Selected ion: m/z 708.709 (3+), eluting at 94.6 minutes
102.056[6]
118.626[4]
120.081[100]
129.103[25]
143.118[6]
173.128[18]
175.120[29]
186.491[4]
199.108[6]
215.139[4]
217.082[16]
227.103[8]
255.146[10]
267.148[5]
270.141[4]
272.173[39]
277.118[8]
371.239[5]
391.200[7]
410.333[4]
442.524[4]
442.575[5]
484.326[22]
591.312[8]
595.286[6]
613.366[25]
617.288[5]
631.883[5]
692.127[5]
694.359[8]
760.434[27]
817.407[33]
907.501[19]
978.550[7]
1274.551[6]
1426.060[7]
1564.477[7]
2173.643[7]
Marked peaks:
| m/z | ion |
|---|---|
| 175.120 | y1+ +R |
| 272.173 | y2+ +P |
| 371.239 | y3+ +V |
| 484.326 | y4+ +I |
| 613.366 | y5+ +E |
| 760.434 | y6+ +F |
| 907.501 | y7+ +F |
| 591.312 | b5+ |
| 817.407 | b7+ +PE |
| 255.146 | y2-NH3+ |
| 173.128 | a2+ |
| 199.108 | int. PE-CO |
| 215.139 | int. IT |
| 217.082 | int. TD |
| 227.103 | int. PE |
| 277.118 | int. FE |
| 391.200 | int. KFD |
| 102.056 | Imm-E |
| 120.081 | Imm-F |
Rank 1: SIKFDPEITDAFFEIVPR
Probability correct: 99%
Alternative assignments: none found
Mods: none
Cleavages seen: 9 of 17
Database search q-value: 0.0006
Protein match: HD-GYP domain-containing protein (HMPREF9195_00955, A0AA87TF75)
Position in protein: 387-404
Precursor neutral mass: 2123.105 Da
Order not shown by the fragments: S1-D5, P6-E7, I8-A11

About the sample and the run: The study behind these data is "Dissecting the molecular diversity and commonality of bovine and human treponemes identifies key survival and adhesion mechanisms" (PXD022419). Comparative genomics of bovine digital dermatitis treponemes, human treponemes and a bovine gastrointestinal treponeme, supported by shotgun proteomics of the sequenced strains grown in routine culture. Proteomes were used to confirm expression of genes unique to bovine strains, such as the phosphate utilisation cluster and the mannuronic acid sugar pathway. Recorded for this sample: organism: Treponema sp. T19; material: cell pellet. Digestion was done with trypsin. Mass spectrometer used: Q Exactive.